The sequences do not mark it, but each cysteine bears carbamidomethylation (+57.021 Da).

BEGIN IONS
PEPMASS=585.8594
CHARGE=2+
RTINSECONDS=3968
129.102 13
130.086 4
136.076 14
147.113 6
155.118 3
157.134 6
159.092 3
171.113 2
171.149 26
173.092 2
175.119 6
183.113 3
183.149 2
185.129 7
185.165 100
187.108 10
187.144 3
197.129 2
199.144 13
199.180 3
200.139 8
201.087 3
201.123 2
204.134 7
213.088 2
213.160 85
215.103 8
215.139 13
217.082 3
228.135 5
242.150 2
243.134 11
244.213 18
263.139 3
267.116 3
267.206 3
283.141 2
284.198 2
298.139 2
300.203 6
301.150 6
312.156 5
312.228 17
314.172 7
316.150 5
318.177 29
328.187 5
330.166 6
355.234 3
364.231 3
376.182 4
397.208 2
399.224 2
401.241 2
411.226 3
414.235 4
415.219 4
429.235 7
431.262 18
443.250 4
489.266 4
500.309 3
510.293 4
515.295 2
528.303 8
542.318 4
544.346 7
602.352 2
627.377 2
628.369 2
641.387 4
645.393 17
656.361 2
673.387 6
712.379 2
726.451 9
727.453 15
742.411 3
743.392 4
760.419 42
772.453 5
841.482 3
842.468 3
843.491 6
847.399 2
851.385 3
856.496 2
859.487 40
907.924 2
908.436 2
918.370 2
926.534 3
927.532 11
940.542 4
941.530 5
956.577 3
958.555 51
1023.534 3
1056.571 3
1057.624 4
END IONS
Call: LVVVDTLINGK (very strong)
Theoretical neutral mass: 1169.7020 Da; Explained intensity: 71%; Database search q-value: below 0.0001; Taxon: Entamoeba histolytica; Residues the ladder does not order: none
Labelled peaks: 129.102 y(1)-H2O | 130.086 y(1)-NH3 | 147.113 y(1) | 171.149 int VV-CO | 185.165 a(2) | 187.108 y(2)-NH3 | 187.144 int TL-CO | 197.129 int TL-H2O | 199.144 int VV | 200.139 int IN-CO | 204.134 y(2) | 213.160 b(2) | 215.103 int VD | 215.139 int TL | 217.082 int DT | 228.135 int IN | 298.139 int VDT-H2O | 301.150 y(3)-NH3 | 312.156 int DTL-H2O | 312.228 b(3) | 314.172 int VVD | 316.150 int VDT | 318.177 y(3) | 330.166 int DTL | 414.235 y(4)-NH3 | 415.219 int VVDT | 429.235 int VDTL | 431.262 y(4) | 443.250 int DTLI | 544.346 y(5) | 627.377 b(6) | 628.369 y(6)-NH3 | 645.393 y(6) | 742.411 y(7)-H2O | 743.392 y(7)-NH3 | 760.419 y(7) | 841.482 y(8)-H2O | 842.468 y(8)-NH3 | 859.487 y(8) | 940.542 y(9)-H2O | 941.530 y(9)-NH3 | 958.555 y(9) | 1057.624 y(10)

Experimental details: organism=Entamoeba histolytica HM-1:IMSS. Conditions of this sample: strain: HM-1:IMSS; material: trophozoites; genotype: HA-EhRacM overexpression; treatment: DSP crosslinking; medium: BIS medium; extract: anti-HA co-immunoprecipitation eluate. Digest: trypsin. The instrument was Orbitrap Fusion Lumos.